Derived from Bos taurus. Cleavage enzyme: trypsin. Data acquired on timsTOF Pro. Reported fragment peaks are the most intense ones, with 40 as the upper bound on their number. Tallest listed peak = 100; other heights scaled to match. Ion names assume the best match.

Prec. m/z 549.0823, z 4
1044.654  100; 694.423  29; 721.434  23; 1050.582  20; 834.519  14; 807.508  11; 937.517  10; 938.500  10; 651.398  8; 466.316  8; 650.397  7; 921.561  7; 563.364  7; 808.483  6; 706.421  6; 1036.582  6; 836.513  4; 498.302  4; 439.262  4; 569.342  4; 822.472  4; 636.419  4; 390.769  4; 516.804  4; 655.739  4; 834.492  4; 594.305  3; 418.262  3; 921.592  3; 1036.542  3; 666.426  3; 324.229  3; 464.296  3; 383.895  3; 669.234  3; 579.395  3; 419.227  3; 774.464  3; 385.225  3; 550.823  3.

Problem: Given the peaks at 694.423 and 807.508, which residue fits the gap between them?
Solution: With a residue mass of 113.084, leucine or isoleucine (L/I) matches the gap of 113.085.

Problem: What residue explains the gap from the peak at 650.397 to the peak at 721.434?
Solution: A difference of 71.037 is observed; it matches alanine (A), residue mass 71.037.

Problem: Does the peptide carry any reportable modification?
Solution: No, none.

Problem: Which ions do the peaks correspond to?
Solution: 563.364 (y_4), 650.397 (y_5), 721.434 (y_6), 834.519 (y_7), 1044.654 (y_9), 655.739 (y_18+++), 498.302 (b_4), 694.423 (b_6), 807.508 (b_7), 666.426 (a_6), 324.229 (internal-PIL), 419.227 (internal-LASF), 466.316 (internal-LRPV)

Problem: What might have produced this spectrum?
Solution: IDLRPVLGEGVPILASFLRK
Certainty: 99%
Close rivals: none found